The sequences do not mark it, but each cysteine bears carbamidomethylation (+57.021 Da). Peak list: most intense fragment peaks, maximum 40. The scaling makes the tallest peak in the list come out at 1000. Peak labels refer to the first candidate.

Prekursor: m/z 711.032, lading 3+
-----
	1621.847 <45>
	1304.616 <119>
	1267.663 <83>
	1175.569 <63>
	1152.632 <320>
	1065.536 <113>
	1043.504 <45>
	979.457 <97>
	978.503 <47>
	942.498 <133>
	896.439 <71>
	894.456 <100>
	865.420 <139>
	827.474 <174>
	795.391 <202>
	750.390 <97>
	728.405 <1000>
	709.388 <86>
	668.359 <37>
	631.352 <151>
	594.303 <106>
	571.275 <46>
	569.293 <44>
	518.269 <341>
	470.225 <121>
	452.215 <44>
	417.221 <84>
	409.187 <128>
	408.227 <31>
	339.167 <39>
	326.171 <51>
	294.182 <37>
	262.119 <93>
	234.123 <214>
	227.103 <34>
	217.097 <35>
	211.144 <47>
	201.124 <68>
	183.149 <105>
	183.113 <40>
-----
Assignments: no assignments
Hits: unidentified
Measured neutral mass: 2130.074 Da

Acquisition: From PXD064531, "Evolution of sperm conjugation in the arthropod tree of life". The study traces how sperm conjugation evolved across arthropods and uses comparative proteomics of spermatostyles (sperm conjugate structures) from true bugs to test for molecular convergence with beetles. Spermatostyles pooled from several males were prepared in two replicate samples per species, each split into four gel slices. Experimental condition: organism: Cuerna striata; material: spermatostyles (pooled from several males); extract: SDS-PAGE gel slice, in-gel tryptic digest; fraction: gel slice 2. Enzymatic digestion was performed using trypsin. Instrument: Orbitrap Fusion Lumos.